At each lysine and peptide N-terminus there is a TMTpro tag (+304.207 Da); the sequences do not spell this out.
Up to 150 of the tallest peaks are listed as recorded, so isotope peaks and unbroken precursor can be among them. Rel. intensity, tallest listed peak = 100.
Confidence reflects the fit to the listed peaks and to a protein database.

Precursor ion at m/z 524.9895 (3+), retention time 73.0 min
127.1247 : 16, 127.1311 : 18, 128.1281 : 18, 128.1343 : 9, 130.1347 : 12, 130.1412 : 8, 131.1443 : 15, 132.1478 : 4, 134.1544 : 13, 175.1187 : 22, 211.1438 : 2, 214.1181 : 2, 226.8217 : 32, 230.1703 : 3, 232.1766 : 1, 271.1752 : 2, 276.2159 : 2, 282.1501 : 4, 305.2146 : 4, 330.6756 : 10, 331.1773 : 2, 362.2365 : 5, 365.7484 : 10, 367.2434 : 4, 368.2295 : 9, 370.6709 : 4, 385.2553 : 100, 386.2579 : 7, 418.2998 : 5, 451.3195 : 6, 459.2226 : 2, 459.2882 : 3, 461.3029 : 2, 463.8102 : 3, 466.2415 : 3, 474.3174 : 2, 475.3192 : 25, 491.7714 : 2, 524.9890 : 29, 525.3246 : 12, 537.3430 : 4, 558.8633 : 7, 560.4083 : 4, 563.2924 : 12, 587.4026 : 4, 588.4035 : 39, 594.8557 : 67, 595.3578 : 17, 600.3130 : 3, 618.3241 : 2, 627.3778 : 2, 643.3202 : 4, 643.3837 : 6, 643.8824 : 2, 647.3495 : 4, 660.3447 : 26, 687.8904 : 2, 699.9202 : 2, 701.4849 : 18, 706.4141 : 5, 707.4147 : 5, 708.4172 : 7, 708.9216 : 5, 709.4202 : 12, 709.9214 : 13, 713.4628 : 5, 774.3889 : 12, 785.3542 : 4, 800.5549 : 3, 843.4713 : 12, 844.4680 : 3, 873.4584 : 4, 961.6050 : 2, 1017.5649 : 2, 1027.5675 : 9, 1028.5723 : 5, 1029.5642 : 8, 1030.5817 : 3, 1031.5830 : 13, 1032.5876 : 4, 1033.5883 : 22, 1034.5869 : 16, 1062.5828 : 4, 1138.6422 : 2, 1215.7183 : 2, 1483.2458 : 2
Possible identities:
  LGVRPVFDPLR: very high, 99%
Molecular formula: C67[13C]7H122N18[15N]2O17
Monoisotopic mass: 1571.9472 Da
Precursor error: -0.4 ppm
Share of listed intensity explained: 57%
Bonds covered: 8 of 10
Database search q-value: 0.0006
Precursor neutral mass: 1571.947 Da
Peak identities:
385.2553 y3
594.8557 b8++
524.9890 parent+++
475.3192 b2
175.1187 y1
127.1311 reporter ion
128.1281 reporter ion
595.3578 b8++ iso1
127.1247 reporter ion
131.1443 reporter ion
134.1544 reporter ion
525.3246 parent+++ iso1
843.4713 y7
130.1347 reporter ion
365.7484 b4++
128.1343 reporter ion
368.2295 y3-NH3
130.1412 reporter ion
386.2579 y3 iso1
643.3837 b9++
713.4628 b4-NH3
418.2998 b1
537.3430 b7++
132.1478 reporter ion
647.3495 y5
367.2434 y3-H2O
305.2146 tag ion
844.4680 y7 iso1
463.8102 b6++
1138.6422 y10-NH3
459.2226 internal PVFD
271.1752 y2-NH3
699.9202 b10++
211.1438 internal PL
491.7714 y8-NH3++
643.8824 b9++ iso1
Apparently also in the isolation window: GLIIVNPPYGAR, charge 3, m/z 525.32; its peaks: y4 466.2415, y5 563.2924, b3 588.4035, y6 660.3447, b4 701.4849, y7 774.3889, b5 800.5549, y8 873.4584

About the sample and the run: Digestion protease: trypsin. Spectra from Orbitrap Fusion Lumos.